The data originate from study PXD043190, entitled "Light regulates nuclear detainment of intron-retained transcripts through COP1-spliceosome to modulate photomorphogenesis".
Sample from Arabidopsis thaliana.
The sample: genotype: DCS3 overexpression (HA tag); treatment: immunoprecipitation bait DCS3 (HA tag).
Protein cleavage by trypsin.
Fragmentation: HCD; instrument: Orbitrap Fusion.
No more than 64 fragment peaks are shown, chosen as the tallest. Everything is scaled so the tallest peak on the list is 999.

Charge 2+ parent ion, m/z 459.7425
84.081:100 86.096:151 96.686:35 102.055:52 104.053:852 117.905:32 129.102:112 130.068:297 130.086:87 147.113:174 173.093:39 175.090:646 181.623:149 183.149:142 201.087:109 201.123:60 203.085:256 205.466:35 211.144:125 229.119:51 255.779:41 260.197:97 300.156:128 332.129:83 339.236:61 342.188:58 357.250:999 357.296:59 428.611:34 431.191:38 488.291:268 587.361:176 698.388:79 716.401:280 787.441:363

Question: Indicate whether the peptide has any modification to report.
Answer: The answer is no.

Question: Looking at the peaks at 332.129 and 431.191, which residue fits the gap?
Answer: The observed gap, 99.062, agrees with the residue mass of valine (V), 99.068.

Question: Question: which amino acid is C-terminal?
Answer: Lysine [K].

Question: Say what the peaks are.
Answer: y1 (147.113) | y2 (260.197) | y3 (357.250) | y4 (488.291) | y5 (587.361) | y6 (716.401) | y7 (787.441) | b2 (203.085) | b3 (332.129) | b4 (431.191) | y1-H2O (129.102) | y1-NH3 (130.086) | y3-H2O (339.236) | y6-H2O (698.388) | a2 (175.090) | internal-AE-CO (173.093) | internal-PL-CO (183.149) | internal-AE (201.087) | internal-EV-CO (201.123) | internal-PL (211.144) | internal-EV (229.119) | internal-AEV (300.156) | internal-MPL (342.188) | immonium K-NH3 (84.081) | immonium L/I (86.096) | immonium E (102.055) | immonium M (104.053)

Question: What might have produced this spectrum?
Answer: {"MAEVMPLK": "confident, 99%"}

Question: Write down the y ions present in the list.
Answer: y1, y2, y3, y4, y5, y6 and y7.

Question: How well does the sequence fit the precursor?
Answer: We calculate m/z 459.7430, so the error is -1.1 ppm.

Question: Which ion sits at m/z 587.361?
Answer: The peak at m/z 587.361 comes from y5, that is, the last 5 residues (VMPLK), charge 1+.

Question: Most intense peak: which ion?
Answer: m/z: 357.250 | Ion: y3 | Description: the last 3 residues (PLK), charge 1+